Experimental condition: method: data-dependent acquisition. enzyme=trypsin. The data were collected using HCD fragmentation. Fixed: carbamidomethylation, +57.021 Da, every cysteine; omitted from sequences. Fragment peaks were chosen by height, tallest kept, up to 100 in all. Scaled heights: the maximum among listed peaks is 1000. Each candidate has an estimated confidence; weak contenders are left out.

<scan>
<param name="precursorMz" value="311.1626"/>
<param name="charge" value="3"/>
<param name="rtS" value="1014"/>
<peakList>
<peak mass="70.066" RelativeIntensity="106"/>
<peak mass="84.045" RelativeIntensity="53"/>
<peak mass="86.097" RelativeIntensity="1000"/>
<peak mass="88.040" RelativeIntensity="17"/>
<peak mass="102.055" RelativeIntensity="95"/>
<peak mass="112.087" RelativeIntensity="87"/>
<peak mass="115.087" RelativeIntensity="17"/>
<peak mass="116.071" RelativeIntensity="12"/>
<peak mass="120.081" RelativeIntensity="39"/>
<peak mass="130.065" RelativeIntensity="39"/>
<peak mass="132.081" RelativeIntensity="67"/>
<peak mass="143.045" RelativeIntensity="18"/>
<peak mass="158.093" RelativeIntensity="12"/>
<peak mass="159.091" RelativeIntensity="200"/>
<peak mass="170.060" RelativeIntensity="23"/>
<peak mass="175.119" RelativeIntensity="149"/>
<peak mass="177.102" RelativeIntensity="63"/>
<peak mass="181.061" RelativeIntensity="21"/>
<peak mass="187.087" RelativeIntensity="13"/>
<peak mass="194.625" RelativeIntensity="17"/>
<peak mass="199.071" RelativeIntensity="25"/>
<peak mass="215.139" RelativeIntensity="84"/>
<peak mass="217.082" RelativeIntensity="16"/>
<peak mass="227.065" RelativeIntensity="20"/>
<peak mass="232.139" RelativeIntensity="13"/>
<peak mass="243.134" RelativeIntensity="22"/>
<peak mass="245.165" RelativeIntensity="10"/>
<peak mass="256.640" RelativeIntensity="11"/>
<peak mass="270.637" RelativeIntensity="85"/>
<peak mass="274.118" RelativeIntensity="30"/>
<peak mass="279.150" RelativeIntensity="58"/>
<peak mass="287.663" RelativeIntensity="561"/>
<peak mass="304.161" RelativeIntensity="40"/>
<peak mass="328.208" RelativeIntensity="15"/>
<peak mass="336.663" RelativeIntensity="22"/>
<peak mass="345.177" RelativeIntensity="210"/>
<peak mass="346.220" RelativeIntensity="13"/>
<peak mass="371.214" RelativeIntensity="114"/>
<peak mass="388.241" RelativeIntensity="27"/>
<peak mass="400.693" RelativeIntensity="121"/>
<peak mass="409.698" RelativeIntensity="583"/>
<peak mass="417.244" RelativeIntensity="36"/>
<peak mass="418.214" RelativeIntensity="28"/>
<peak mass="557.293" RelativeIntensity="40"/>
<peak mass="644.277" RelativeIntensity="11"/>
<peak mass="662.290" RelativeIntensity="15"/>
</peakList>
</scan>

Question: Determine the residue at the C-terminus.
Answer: Arginine (R).

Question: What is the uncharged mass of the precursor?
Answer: Result 930.466 Da; calc: (m/z − 1.00728) × 3.

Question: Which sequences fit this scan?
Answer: LEDWGRR
Confidence: 99%

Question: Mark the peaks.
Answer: 84.045 [Imm-E-H2O], 86.097 [Imm-L/I], 88.040 [Imm-D], 102.055 [Imm-E], 112.087 [Imm-R-NH3], 158.093 [y1-NH3], 159.091 [Imm-W], 175.119 [y1], 194.625 [y3²⁺], 215.139 [a2], 243.134 [b2], 279.150 [y4-NH3²⁺], 287.663 [y4²⁺], 336.663 [y5-NH3²⁺], 345.177 [y5²⁺], 371.214 [y3-NH3], 388.241 [y3], 400.693 [y6-H2O²⁺], 409.698 [y6²⁺], 557.293 [y4-NH3]

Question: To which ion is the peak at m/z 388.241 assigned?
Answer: The identity of the m/z 388.241 peak is y3: the last 3 residues (GRR), charge 1+.

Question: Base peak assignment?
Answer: The peak at m/z 86.097 is Imm-L/I: the immonium ion of leucine or isoleucine.